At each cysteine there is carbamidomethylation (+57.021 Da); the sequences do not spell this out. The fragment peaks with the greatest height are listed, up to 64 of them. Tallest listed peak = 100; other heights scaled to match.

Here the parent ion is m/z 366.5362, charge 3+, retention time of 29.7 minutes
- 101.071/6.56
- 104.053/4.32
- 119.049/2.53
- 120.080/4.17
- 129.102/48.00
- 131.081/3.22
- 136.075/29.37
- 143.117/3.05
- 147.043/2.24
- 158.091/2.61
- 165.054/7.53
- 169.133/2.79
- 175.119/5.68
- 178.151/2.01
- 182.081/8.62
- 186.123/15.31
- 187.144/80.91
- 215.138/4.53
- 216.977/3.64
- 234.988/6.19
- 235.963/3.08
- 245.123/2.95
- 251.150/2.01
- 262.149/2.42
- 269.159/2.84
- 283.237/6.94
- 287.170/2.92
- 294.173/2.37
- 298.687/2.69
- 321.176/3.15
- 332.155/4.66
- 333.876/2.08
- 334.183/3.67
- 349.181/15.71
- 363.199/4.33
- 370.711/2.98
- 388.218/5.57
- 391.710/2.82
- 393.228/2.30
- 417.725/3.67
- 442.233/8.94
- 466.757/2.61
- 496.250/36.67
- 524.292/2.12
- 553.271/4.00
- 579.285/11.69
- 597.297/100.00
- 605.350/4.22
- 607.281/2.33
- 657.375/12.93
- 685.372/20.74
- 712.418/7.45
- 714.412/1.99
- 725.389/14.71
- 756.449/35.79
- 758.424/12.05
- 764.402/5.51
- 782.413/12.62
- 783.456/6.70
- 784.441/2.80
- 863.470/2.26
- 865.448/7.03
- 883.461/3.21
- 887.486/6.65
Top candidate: TITGKTFSSR
ID confidence: firm, 99%
Modifications: none; Chemical formula: C47H80N14O16; Theoretical neutral mass: 1096.5877 Da; Precursor error: -0.8 ppm; Bond coverage: 8 of 9; Neutral mass: 1096.587 Da; Residues whose order the peaks leave open: T1-I2
Annotation: 120.080 F immonium; 158.091 y1-NH3; 175.119 y1; 186.123 internal GK; 187.144 a2; 215.138 b2; 245.123 y2-NH3; 262.149 y2; 269.159 internal TGK-H2O; 287.170 internal TGK; 332.155 y3-NH3; 349.181 y3; 363.199 y6^2+; 388.218 internal TGKT; 391.710 y7^2+; 442.233 y8^2+; 496.250 y4; 579.285 y5-H2O; 597.297 y5; 725.389 y6; 764.402 y7-H2O; 782.413 y7; 865.448 y8-H2O; 883.461 y8

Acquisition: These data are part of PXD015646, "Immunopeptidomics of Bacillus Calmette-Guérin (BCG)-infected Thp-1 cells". Sample conditions: organism: Homo sapiens infected with Mycobacterium bovis BCG; strain: THP-1; material: macrophage-like cells (PMA-differentiated); treatment: infection with BCG-GFP; extract: HLA class I-bound peptides (W6/32 immunoprecipitation); fraction: pooled odd HPLC fractions. The peptides were not produced by a protease digestion step. Instrument of acquisition: Orbitrap Fusion Lumos.